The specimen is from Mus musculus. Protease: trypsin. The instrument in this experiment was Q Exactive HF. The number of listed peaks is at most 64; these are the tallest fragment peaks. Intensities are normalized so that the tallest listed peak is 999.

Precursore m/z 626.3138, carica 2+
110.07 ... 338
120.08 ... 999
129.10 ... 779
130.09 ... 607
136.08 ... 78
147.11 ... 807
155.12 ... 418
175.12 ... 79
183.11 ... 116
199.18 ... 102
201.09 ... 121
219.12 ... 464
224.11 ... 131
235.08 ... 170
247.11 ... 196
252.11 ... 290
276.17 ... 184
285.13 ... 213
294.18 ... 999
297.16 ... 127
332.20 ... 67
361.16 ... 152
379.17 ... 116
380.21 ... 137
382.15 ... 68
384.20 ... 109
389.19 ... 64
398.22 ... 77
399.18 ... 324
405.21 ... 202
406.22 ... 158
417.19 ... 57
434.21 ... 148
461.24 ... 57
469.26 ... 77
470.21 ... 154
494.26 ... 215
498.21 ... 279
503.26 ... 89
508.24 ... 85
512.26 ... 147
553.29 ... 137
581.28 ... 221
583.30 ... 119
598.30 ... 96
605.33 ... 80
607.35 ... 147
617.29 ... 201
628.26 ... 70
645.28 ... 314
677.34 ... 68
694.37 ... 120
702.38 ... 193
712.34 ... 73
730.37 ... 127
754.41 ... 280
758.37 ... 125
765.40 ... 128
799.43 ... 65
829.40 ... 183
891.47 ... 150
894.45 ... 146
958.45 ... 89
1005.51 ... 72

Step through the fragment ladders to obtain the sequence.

The precursor at m/z 626.3138, charge 2+, has a neutral mass of 1250.613 Da.

y ions read from the C-terminal end; the starting point is water plus a proton (19.018):
y1 147.11: +128.09 = K
y2 294.18: +147.07 = F
y4 494.26: +200.08 = a gap that fits A + E (order open)
y5 607.35: +113.09 = L/I
y6 754.41: +147.06 = F
y7 891.47: +137.06 = H
y8 1005.51: +114.04 = N
Beyond the last y ion, up to the whole peptide (MH+): 246.11 = a gap that fits M(+15.99) + V (order open)

Reading from the N-terminal end, the b series starts at a proton (1.007):
b2 247.11: +246.10 = a gap that fits M(+15.99) + V (order open)
b3 361.16: +114.05 = N
b4 498.21: +137.05 = H
b5 645.28: +147.07 = F
b6 758.37: +113.09 = L/I
b7 829.40: +71.03 = A
b8 958.45: +129.05 = E
From the last b ion up to MH+ less water: 275.16 = a gap that fits F + K (order open)

From these steps alone: {246.10}NHFLAEFK. L = Leu or Ile.

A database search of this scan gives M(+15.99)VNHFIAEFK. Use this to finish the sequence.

The gap of 246.10 is M(+15.99)V, calculated 246.104.
The peptide's calculated mass is 1250.612 Da.

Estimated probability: 0.99
Interpreted peaks: immonium H at 110.07, immonium F at 120.08, y1-H2O+ at 129.10, y1-NH3+ at 130.09, y1+ at 147.11, b2-CH4SO+ at 183.11, AE internal at 201.09, a2+ at 219.12, NH-CO internal at 224.11, b2+ at 247.11, NH internal at 252.11, y2-H2O+ at 276.17, HF internal at 285.13, y2+ at 294.18, b3-CH4SO+ at 297.16, FIA internal at 332.20, b3+ at 361.16, HFI internal at 398.22, NHF internal at 399.18, y3-H2O+ at 405.21, b4-CH4SO+ at 434.21, FIAE internal at 461.24, HFIA internal at 469.26, a4+ at 470.21, y4+ at 494.26, b4+ at 498.21, y8++ at 503.26, NHFI internal at 512.26, b5-CH4SO+ at 581.28, y5+ at 607.35, a5+ at 617.29, b5-NH3+ at 628.26, b5+ at 645.28, b6-CH4SO+ at 694.37, a6+ at 730.37, y6+ at 754.41, b6+ at 758.37, b7-CH4SO+ at 765.40, b7+ at 829.40, y7+ at 891.47, b8-CH4SO+ at 894.45, b8+ at 958.45, y8+ at 1005.51